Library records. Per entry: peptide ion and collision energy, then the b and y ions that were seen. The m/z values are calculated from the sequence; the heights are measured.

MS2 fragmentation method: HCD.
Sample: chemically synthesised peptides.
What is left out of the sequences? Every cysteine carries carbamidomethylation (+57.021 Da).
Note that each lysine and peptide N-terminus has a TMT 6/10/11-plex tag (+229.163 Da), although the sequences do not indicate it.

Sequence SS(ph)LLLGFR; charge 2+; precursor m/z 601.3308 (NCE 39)
175.119  1000 = y1, 718.461  340 = y6, 379.209  330 = y3, 492.293  330 = y4, 317.202  320 = b1,
710.369  300 = b4, 605.377  200 = y5, 484.201  100 = b2, 322.187  90 = y2, 597.285  90 = b3,
880.474  80 = b6, 823.453  70 = b5

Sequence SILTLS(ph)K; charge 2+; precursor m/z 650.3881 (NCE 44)
376.276  1000 = y1, 317.202  630 = b1, 430.286  460 = b2, 543.370  300 = b3, 644.418  180 = b4,
757.502  40 = b5

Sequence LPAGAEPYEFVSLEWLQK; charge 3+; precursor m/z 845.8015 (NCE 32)
768.445  1000 = b6, 504.334  700 = y2, 376.276  560 = y1, 617.418  470 = y3, 803.498  470 = y4,
1157.604  420 = b9, 932.540  350 = y5, 1132.656  280 = y7, 343.254  240 = b1, 1028.561  150 = b8,
1304.672  150 = b10, 639.403  130 = b5, 1403.741  110 = b11, 1045.624  100 = y6

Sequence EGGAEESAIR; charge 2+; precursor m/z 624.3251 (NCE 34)
175.119  1000 = y1, 446.272  750 = y4, 889.437  640 = y9, 960.447  640 = b8, 802.378  540 = b6,
673.335  480 = b5, 359.213  410 = b1, 575.315  400 = y5, 1073.531  290 = b9, 544.293  250 = b4,
416.234  100 = b2, 473.256  90 = b3, 288.203  70 = y2, 832.416  70 = y8, 775.394  60 = y7,
704.357  40 = y6

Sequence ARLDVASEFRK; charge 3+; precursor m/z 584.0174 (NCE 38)
340.226  1000 = y3^2+, 533.316  550 = y7^2+, 343.213  290 = b4^2+, 376.276  280 = y1, 685.419  270 = b4,
1071.600  130 = b8, 647.372  90 = y9^2+, 687.888  90 = b10^2+, 536.303  80 = b8^2+, 457.308  50 = b2,
428.266  40 = b6^2+, 590.830  40 = y8^2+, 609.838  40 = b9^2+, 301.207  30 = b1, 392.748  30 = b5^2+,
471.782  30 = b7^2+, 725.422  30 = y10^2+, 1065.625  30 = y7, 266.692  20 = y2^2+, 404.748  20 = y4^2+,
448.264  20 = y5^2+, 483.782  20 = y6^2+, 784.488  20 = b5, 942.557  20 = b7, 855.525  10 = b6,
966.557  10 = y6, 1218.668  10 = b9

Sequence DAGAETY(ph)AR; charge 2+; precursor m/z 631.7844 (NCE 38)
175.119  1000 = y1, 345.197  930 = b1, 918.372  850 = y8, 673.335  660 = b5, 544.293  410 = b4,
590.233  360 = y4, 774.383  360 = b6, 416.234  310 = b2, 847.335  290 = y7, 1088.450  260 = b8,
473.256  250 = b3, 1017.413  200 = b7, 246.156  120 = y2, 790.313  120 = y6, 489.186  90 = y3,
719.276  60 = y5

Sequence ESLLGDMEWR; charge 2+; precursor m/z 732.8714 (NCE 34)
844.461  1000 = b6, 361.198  940 = y2, 621.281  790 = y4, 1104.544  720 = b8, 175.119  340 = y1,
559.329  310 = b3, 359.213  300 = b1, 1106.530  250 = y9, 672.413  230 = b4, 975.502  210 = b7,
446.245  190 = b2, 906.414  190 = y7, 793.330  160 = y6, 1290.624  60 = b9, 1019.498  40 = y8

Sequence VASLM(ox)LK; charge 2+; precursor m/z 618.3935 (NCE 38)
329.239  1000 = b1, 376.276  660 = y1, 400.276  560 = b2, 487.308  540 = b3, 600.392  450 = b4,
489.360  410 = y2, 907.548  130 = y6, 747.427  100 = b5, 836.511  80 = y5, 636.395  70 = y3,
860.511  50 = b6, 749.479  40 = y4

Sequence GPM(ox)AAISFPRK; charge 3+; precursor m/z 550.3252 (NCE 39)
559.848  1000 = y8^2+, 376.276  954 = y1, 287.192  837 = b1, 673.354  512 = b5, 602.317  419 = b4,
315.218  395 = y3^2+, 388.753  395 = y4^2+, 524.329  372 = y7^2+, 863.530  233 = y5, 432.269  209 = y5^2+,
531.280  209 = b3, 629.430  186 = y3, 488.811  163 = y6^2+, 976.614  163 = y6, 873.470  116 = b7,
681.892  93 = y10^2+, 776.498  93 = y4, 786.438  93 = b6, 1118.688  93 = y8

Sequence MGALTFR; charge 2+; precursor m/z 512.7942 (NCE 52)
489.269  1000 = b3, 175.119  810 = y1, 418.232  760 = b2, 361.211  260 = b1, 602.353  180 = b4,
322.187  110 = y2, 423.235  40 = y3, 664.378  40 = y6, 536.319  20 = y4, 703.401  10 = b5